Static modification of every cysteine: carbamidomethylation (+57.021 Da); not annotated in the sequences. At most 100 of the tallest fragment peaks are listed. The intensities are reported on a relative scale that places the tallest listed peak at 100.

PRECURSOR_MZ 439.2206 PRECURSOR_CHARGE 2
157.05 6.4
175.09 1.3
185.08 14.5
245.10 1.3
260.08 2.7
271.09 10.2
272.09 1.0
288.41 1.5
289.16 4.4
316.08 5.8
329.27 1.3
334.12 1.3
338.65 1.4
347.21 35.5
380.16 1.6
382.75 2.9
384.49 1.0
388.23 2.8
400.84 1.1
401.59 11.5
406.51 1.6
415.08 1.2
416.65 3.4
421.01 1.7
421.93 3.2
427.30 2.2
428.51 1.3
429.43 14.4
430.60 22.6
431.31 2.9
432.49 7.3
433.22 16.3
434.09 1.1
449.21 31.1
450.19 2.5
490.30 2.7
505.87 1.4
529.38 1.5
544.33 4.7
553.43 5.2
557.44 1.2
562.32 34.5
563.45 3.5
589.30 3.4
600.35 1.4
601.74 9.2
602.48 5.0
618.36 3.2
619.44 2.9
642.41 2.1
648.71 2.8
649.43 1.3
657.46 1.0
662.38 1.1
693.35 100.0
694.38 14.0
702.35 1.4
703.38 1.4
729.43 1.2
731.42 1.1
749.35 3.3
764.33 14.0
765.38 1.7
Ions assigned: 289.16 -> y2; 449.21 -> y3; 562.32 -> y4; 693.35 -> y5; 347.21 -> y5 2+; 764.33 -> y6; 382.75 -> y6 2+; 185.08 -> b2; 316.08 -> b3; 589.30 -> b5; 271.09 -> y2-H2O; 450.19 -> y3 M+1; 563.45 -> y4 M+1; 694.38 -> y5 M+1; 765.38 -> y6 M+1
Likeliest peptide: IAMLCNR, almost certain
Molecular formula: C35H64N12O10S2
Intensity explained: 62%
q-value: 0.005
Source protein: Sodium/potassium-transporting ATPase subunit alpha (A4LAB2)
Neutral mass: 876.427 Da
Residues whose order the peaks leave open: N6-R7

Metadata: The sample originates from Doryteuthis pealeii. Chromatophore cells lysed in sample buffer and separated by SDS-PAGE; lanes cut into bands, reduced, alkylated and digested in gel with trypsin. Nano-LC on a PepMap C18 column, LTQ Orbitrap XL, data-dependent CID MS/MS in the ion trap. Sample conditions: extract: SDS-PAGE in-gel tryptic digest. The protease used was trypsin. Dissociation method: CID. Fragment m/z values are accurate only to about 0.5.